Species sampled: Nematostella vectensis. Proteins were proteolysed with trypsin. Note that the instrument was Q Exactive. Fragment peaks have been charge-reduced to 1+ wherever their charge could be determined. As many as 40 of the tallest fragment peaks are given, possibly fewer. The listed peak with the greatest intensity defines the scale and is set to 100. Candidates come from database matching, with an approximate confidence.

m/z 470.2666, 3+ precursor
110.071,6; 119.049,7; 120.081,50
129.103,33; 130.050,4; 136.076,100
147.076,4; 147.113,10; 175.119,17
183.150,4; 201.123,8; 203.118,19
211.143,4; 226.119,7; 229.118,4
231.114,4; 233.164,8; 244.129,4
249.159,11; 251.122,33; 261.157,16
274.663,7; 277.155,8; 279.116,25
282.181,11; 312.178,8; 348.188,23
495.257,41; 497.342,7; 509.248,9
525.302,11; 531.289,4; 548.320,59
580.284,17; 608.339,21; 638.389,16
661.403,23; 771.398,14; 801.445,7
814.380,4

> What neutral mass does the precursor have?
Result 1407.778 Da; calc: (m/z − 1.00728) × 3.

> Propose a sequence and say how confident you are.
DKPLALYIFSNK
Probability correct: 99%

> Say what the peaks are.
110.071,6 [unknown]; 119.049,7 [unknown]; 120.081,50 [F immonium]
129.103,33 [y(1)-H2O]; 130.050,4 [unknown]; 136.076,100 [Y immonium]
147.076,4 [unknown]; 147.113,10 [y(1)]; 175.119,17 [unknown]
183.150,4 [PL-CO internal]; 201.123,8 [unknown]; 203.118,19 [unknown]
211.143,4 [PL internal]; 226.119,7 [b(2)-H2O]; 229.118,4 [unknown]
231.114,4 [unknown]; 233.164,8 [unknown]; 244.129,4 [b(2)]
249.159,11 [LY-CO internal]; 251.122,33 [unknown]; 261.157,16 [y(2)]
274.663,7 [unknown]; 277.155,8 [LY internal]; 279.116,25 [unknown]
282.181,11 [PLA internal]; 312.178,8 [unknown]; 348.188,23 [y(3)]
495.257,41 [y(4)]; 497.342,7 [unknown]; 509.248,9 [unknown]
525.302,11 [b(5)]; 531.289,4 [unknown]; 548.320,59 [unknown]
580.284,17 [unknown]; 608.339,21 [y(5)]; 638.389,16 [b(6)]
661.403,23 [unknown]; 771.398,14 [y(6)]; 801.445,7 [b(7)]
814.380,4 [unknown]

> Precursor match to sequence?
The calculated m/z is 470.2660, so the error is +1.3 ppm.